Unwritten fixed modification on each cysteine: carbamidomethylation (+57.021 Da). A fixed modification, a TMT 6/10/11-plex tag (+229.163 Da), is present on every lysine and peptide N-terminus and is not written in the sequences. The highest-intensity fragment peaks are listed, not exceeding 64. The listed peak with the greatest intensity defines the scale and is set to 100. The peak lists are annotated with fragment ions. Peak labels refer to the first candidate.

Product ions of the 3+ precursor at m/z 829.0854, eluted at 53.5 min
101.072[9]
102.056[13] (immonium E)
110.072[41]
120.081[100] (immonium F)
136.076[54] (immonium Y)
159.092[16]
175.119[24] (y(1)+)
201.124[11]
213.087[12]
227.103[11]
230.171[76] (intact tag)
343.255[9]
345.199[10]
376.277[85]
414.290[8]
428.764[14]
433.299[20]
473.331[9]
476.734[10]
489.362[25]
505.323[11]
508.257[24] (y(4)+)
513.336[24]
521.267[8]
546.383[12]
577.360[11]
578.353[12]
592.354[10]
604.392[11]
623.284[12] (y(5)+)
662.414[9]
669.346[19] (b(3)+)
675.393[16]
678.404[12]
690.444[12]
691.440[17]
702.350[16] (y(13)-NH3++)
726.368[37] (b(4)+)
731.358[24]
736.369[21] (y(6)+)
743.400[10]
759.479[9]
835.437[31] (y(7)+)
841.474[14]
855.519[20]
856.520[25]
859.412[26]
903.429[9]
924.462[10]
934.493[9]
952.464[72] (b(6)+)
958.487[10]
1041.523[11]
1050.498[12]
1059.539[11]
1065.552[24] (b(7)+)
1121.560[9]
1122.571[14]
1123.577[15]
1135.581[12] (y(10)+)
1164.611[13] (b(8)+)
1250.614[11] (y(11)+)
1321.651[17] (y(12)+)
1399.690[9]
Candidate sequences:
  FYEGPELVADSNVVLDTTMR: 0.90
Formula: C107[13C]4H174N25[15N]O36S
Error: -2.6 ppm
Explained intensity: 45%
Bond coverage: 12 of 19
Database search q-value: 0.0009
Protein's organism: Homo sapiens
Observed mass: 2484.234 Da
Residues whose order the peaks leave open: F1-E3, P5-E6, S11-V13, T17-M19

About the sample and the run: The sample was sourced from Homo sapiens. Quantitative proteomics comparing synovial tissue from rheumatoid arthritis and osteoarthritis patients undergoing joint replacement. Patient samples were pooled into three groups per disease, TMT-labelled, combined into one multiplex and fractionated by high pH reversed phase; each run is one fraction of the mixed sample. Experimental condition: run type: fraction series; material: synovial tissue; mixed groups: rheumatoid arthritis pools and osteoarthritis pools; extract: high pH reversed-phase peptide fraction. The digest was prepared with trypsin. Acquired on Q Exactive with HCD.